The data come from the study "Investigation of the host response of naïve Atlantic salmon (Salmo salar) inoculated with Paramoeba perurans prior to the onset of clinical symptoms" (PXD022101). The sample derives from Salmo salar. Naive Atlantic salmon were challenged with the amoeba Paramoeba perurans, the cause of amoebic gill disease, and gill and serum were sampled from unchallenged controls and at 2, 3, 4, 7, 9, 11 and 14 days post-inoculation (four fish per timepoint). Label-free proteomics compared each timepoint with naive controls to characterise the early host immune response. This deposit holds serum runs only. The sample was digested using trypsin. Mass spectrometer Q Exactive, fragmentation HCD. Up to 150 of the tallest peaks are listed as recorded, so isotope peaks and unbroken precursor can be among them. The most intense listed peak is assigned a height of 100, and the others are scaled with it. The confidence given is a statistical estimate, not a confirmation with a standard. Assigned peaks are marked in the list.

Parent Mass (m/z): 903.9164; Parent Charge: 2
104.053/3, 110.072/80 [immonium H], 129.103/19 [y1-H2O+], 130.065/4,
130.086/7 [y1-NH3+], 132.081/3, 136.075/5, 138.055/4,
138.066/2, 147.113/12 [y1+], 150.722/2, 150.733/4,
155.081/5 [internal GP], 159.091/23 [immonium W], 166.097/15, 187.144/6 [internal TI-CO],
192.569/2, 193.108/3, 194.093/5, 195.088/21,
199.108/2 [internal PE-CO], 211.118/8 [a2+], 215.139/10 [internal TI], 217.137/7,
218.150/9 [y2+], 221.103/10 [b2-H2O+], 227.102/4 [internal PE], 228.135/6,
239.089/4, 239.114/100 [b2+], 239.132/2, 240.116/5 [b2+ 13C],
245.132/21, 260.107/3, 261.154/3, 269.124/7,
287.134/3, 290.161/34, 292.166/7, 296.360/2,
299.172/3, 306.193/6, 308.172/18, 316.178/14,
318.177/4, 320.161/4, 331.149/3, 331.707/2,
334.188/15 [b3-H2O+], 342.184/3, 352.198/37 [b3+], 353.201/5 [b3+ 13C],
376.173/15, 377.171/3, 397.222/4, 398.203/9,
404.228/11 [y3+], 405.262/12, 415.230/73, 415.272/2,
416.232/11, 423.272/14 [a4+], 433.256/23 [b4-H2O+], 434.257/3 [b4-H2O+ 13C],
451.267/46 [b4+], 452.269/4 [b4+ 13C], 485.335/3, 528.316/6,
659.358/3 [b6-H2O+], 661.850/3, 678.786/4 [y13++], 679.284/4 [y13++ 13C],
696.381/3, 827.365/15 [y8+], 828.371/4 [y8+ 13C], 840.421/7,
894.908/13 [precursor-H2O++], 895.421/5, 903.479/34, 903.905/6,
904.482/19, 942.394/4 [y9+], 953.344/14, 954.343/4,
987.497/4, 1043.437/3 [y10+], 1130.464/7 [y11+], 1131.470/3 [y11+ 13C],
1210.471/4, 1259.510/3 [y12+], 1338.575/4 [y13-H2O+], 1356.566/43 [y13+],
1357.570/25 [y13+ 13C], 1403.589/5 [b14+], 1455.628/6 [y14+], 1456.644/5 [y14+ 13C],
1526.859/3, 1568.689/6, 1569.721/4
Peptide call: HTIVPESTDGN[Ammonia-loss]GPDWAK (likely, 70%) or something unlisted (unlikely, 30%)
Precursor neutral mass: 1805.818 Da